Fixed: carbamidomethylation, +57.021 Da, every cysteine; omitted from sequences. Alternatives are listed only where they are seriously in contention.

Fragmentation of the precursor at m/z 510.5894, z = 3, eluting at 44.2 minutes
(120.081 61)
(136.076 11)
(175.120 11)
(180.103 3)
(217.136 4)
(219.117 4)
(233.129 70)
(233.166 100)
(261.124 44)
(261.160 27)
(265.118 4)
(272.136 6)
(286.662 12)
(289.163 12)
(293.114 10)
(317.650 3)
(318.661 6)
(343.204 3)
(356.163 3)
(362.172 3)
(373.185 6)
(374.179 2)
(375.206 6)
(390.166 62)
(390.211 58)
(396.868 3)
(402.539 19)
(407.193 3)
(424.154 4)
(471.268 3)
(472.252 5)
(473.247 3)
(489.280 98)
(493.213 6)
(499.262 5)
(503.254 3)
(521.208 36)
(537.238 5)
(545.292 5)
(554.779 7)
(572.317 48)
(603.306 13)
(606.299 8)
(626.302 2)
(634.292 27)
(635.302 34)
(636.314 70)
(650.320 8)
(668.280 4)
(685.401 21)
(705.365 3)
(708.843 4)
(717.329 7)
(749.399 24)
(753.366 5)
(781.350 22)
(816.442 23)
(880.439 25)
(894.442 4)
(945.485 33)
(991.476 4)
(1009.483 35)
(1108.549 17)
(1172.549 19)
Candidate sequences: {"IFPYEMLM[Oxidation]VTNR": "confident"}
Error: +3.0 ppm | Bond coverage: 11 of 11 | Protein match: Actin-binding LIM protein 1 (ABLIM1, O14639) | Location: 715-726 | Order not fixed by the main ion series: none
Peak labels: Imm-F at 120.08, Imm-Y at 136.08, y1 at 175.12, PY-CO internal at 233.13, a2 at 233.17, PY internal at 261.12, b2 at 261.16, YE-CO internal at 265.12, y2-NH3 at 272.14, y5-CH4SO^2+ at 286.66, y2 at 289.16, YE internal at 293.11, y5^2+ at 318.66, y6-CH4SO^2+ at 343.20, y3-NH3 at 373.19, y6^2+ at 375.21, PYE internal at 390.17, y3 at 390.21, YEM internal at 424.15, y4-H2O at 471.27, y4-NH3 at 472.25, y4 at 489.28, PYEM internal at 521.21, FPYE internal at 537.24, y5-CH4SO at 572.32, y10-CH4SO^2+ at 603.31, y10-H2O^2+ at 626.30, PYEML internal at 634.29, y10^2+ at 635.30, y5 at 636.31, b5 at 650.32, y6-CH4SO at 685.40, y11^2+ at 708.84, y6 at 749.40, y7-CH4SO at 816.44, y7 at 880.44, b7 at 894.44, y8-CH4SO at 945.49, y8-H2O at 991.48, y8 at 1009.48, y9-CH4SO at 1108.55, y9 at 1172.55

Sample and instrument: The sample material stems from Homo sapiens. Protein digestion was performed with trypsin. Precursors were fragmented using HCD.